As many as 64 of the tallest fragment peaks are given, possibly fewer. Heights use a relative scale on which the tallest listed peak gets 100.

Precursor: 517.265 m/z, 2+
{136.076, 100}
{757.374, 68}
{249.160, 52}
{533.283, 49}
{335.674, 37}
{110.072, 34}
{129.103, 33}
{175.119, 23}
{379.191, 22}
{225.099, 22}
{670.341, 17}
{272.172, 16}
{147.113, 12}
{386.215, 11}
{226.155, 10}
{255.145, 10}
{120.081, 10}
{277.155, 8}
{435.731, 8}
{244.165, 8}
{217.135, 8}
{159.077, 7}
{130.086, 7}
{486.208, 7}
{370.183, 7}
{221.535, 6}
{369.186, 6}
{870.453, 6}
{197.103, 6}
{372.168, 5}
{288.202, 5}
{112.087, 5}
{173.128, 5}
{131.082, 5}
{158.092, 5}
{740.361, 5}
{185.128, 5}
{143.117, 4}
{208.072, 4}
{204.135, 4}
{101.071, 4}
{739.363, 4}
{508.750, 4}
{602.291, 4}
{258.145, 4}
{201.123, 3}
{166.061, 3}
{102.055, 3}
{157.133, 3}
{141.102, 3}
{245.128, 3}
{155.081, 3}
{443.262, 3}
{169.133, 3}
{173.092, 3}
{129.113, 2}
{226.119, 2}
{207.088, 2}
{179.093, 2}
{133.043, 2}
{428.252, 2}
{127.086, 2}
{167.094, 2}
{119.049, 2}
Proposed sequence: YLSHFNPR, 0.99
Formula: C48H68N14O12
Theoretical neutral mass: 1032.5141 Da
Matched intensity: 76%
Residues whose order the peaks leave open: none
Peak annotations:
Y immonium	136.076
y6	757.374
a2	249.160
y4	533.283
y5 2+	335.674
H immonium	110.072
y1	175.119
y6 2+	379.191
int SH	225.099
y5	670.341
y2	272.172
y3	386.215
y2-NH3	255.145
F immonium	120.081
b2	277.155
y7 2+	435.731
int SHFN	486.208
y6-H2O 2+	370.183
y3-NH3	369.186
y7	870.453
int SH-CO	197.103
int SHF	372.168
R-NH3 immonium	112.087
int LS-CO	173.128
y1-NH3	158.092
y6-H2O	739.363
precursor-NH3 2+	508.750
int LS	201.123
R immonium	129.113
int SH-H2O	207.088

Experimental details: Species: Homo sapiens. Recorded for this sample: material: liver tissue; method: LC-MS/MS, Q Exactive HF. Precursor fragmentation: HCD.